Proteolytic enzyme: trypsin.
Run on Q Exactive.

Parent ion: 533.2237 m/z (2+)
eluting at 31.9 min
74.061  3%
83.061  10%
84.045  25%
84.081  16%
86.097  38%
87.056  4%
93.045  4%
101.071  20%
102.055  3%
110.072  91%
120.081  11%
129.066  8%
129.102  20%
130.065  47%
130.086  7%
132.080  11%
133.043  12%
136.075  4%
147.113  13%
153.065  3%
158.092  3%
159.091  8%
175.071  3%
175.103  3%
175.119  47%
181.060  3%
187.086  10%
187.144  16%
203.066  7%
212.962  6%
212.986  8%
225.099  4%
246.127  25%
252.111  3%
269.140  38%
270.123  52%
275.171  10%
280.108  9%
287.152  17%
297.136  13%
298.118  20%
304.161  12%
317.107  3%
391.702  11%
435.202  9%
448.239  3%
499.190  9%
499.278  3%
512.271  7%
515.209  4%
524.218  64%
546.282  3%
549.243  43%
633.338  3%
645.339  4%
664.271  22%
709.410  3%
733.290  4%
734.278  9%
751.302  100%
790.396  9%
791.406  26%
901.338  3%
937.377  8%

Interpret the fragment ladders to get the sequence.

Precursor m/z 533.2237 at 2+ works out to 1064.433 Da neutral mass.

y series, C-terminal residue first, counted from water plus a proton (19.018):
y1 175.119: +156.101 = R
y2 304.161: +129.042 = E
y3 435.202: +131.041 = M
y4 549.243: +114.041 = N
y5 664.271: +115.028 = D
y6 751.302: +87.031 = S
y7 937.377: +186.075 = W
Delta (MH+ - last y): 128.06 = Q

Answer: the peptide is QWSDNMER, with calculated mass 1064.435 Da.

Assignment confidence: 0.99
Fragment matches: 84.05 is imm E-H2O | 87.06 is imm N | 101.07 is a1 | 102.06 is imm E | 158.09 is y1-NH3 | 159.09 is imm W | 175.07 is int(SD-CO) | 175.12 is y1 | 203.07 is int(SD) | 287.15 is a2 | 297.14 is b2-H2O | 298.12 is b2-NH3 | 304.16 is y2 | 317.11 is int(SDN) | 435.20 is y3 | 499.19 is b4-H2O | 524.22 is parent-H2O²⁺ | 549.24 is y4 | 664.27 is y5 | 733.29 is y6-H2O | 734.28 is y6-NH3 | 751.30 is y6 | 937.38 is y7